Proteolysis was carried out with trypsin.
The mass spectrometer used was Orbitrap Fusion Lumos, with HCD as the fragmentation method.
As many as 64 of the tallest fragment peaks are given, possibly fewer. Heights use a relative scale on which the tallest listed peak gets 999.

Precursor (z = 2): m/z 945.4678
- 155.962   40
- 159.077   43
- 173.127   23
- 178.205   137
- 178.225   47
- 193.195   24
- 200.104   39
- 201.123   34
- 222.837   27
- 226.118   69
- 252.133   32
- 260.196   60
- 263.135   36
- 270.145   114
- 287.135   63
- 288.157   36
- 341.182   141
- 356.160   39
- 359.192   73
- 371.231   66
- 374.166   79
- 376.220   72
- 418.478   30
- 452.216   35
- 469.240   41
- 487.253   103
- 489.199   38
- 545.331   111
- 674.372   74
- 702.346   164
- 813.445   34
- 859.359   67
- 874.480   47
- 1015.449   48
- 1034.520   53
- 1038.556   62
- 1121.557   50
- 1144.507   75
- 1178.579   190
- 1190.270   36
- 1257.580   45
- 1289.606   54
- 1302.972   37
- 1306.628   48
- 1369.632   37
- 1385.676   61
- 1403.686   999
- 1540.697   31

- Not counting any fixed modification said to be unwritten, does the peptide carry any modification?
  Reportable modification: yes; carbamidomethylation on C10.

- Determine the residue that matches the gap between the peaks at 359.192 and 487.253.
  That is a gap of 128.061, so it matches glutamine (Q) (residue mass 128.059).

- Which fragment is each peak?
  1403.686 is y(13), 1178.579 is y(11), 702.346 is y(13)²⁺, 341.182 is b(4)-H2O, 270.145 is b(3)-H2O, 545.331 is y(5), 487.253 is b(5), 374.166 is int SSAQ, 674.372 is y(6), 359.192 is b(4), 226.118 is int QP, 371.231 is y(3)-H2O, 287.135 is int SAQ, 1385.676 is y(13)-H2O, 260.196 is y(2), 1289.606 is y(12)-NH3, 1034.520 is y(9), 1121.557 is y(10), 1306.628 is y(12), 874.480 is y(8), 159.077 is int SA, 469.240 is b(5)-H2O, 200.104 is int AQ, 288.157 is b(3), 201.123 is b(2), 173.127 is a(2)

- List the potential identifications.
  LSSAQPQGSC[Carbamidomethyl]SLEGVEIK
P(correct): 99%
Also possible: none in contention

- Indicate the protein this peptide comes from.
  Complement C2 (C2, F6YJW2), residues 530 to 547; it is shared, with other genes numbering 1.

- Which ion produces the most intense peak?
  m/z 1403.686 represents y(13), namely the last 13 residues (PQGSCSLEGVEIK), charge 1+.

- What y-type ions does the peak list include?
  y2, y5, y6, y8, y9, y10, y11, y12 and y13.